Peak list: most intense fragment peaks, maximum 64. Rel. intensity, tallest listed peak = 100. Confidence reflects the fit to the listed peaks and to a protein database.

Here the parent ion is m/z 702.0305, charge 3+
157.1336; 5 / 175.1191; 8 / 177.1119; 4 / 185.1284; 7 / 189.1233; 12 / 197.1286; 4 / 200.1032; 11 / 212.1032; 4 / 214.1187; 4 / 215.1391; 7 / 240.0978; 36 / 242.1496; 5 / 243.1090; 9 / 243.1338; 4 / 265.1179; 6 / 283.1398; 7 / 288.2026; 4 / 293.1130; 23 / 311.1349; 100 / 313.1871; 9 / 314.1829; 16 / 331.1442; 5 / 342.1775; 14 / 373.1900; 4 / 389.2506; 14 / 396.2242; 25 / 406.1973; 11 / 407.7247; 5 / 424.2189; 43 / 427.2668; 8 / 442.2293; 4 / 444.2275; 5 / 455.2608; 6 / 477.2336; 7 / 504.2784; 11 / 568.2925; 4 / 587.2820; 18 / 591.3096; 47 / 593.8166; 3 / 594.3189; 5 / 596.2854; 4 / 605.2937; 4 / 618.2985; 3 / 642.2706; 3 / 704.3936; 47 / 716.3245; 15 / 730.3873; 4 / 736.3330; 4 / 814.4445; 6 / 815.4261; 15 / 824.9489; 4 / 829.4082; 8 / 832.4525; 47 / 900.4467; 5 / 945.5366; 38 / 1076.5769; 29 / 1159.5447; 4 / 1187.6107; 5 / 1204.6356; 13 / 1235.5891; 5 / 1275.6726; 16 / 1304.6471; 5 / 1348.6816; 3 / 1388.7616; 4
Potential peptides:
- (pyro)-QQALYEIAQMLQLSDTLR: 99%
Mods: cyclisation to pyroglutamate on the N-terminus; Formula: C92H150N24O30S; Mass error: +1.2 ppm; Share of listed intensity explained: 86%; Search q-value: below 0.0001; Residues the ladder does not order: Q1-Q2
Interpreted peaks:
mz,ion
157.13,internal AL-CO
175.12,y1
185.13,internal AL
197.13,internal TL-H2O
200.10,internal QA
212.10,a2
215.14,internal TL
240.10,b2
242.15,internal LQ
243.13,internal EI
265.12,internal YE-CO
283.14,a3
288.20,y2
293.11,internal YE
311.13,b3
313.19,internal QAL
331.14,internal AQM
373.19,internal QML
389.25,y3
396.22,a4
406.20,internal LYE
407.72,y7-H2O++
424.22,b4
442.23,internal EIAQ
444.23,internal IAQM
477.23,internal ALYE
504.28,y4
587.28,b5
591.31,y5
593.82,y10-H2O++
594.32,y10-H2O++ M+1
704.39,y6
716.32,b6
814.44,y7-H2O
815.43,y7-NH3
829.41,b7
832.45,y7
900.45,b8
945.54,y8
1076.58,y9
1159.54,b10
1187.61,y10-NH3
1204.64,y10
1275.67,y11
1388.76,y12

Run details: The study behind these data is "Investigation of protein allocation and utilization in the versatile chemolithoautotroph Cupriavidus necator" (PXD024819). Source species: Cupriavidus necator H16. Sample details: strain: H16 (DSM 428); genome: GCA_000009285.2; material: whole cells; setting: chemostat steady state; medium: minimal medium, ammonium limitation (fructose carbon source); dilution rate: 0.20 per hour. Protein digestion was performed with trypsin. The measurements used Q Exactive HF as the mass spectrometer and HCD for fragmentation.